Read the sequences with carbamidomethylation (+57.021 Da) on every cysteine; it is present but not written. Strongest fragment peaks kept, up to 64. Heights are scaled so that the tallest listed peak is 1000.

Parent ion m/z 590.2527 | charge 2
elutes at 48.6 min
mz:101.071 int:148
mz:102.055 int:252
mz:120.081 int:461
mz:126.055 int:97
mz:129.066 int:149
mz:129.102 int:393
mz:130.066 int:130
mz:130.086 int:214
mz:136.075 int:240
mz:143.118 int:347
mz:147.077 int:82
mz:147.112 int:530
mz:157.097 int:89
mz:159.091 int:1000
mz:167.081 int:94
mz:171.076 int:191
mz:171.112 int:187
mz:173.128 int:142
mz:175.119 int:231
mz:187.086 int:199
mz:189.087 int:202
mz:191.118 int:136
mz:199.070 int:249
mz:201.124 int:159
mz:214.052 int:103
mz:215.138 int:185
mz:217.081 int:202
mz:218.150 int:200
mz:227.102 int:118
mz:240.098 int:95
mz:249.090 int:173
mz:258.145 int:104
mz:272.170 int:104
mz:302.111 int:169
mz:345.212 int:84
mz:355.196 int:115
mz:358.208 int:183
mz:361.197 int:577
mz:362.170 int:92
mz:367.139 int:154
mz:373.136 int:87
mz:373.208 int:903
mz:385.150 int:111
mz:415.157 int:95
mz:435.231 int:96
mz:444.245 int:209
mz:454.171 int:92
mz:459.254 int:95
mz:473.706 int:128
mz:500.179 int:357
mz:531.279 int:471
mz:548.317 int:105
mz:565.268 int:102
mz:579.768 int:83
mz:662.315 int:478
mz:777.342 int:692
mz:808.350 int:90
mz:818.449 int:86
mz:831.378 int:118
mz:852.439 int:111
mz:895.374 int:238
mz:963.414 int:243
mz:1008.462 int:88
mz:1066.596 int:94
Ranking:
- ESWDMSAPEK [very strong, 99%]
Mass error: -0.5 ppm; Matched intensity: 52%; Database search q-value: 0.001; Order taken from the database: E1-S2, P8-E9
Fragment ions:
  102.055 a1
  129.102 y1-H2O
  130.086 y1-NH3
  147.112 y1
  159.091 imm W
  189.087 a2
  199.070 b2-H2O
  217.081 b2
  227.102 internal PE
  258.145 y2-H2O
  302.111 internal WD
  355.196 y3-H2O
  373.208 y3
  385.150 b3-H2O
  444.245 y4
  473.706 y8-NH3++
  500.179 b4-H2O
  531.279 y5
  662.315 y6
  777.342 y7
  963.414 y8

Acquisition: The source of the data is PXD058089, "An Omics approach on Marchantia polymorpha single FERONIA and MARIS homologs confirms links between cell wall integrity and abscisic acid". Taxonomy: Marchantia polymorpha. Conditions of this sample: run type: fraction series; material: thallus with rhizoids; pooled conditions: Tak-1, Tak-2, Mpfer-1, Mpmri-1; extract: strong cation exchange fractionation; fraction: SCX fraction 5. Protease for the digest: trypsin. For these measurements the instrument was Q Exactive Plus and fragmentation was done by HCD.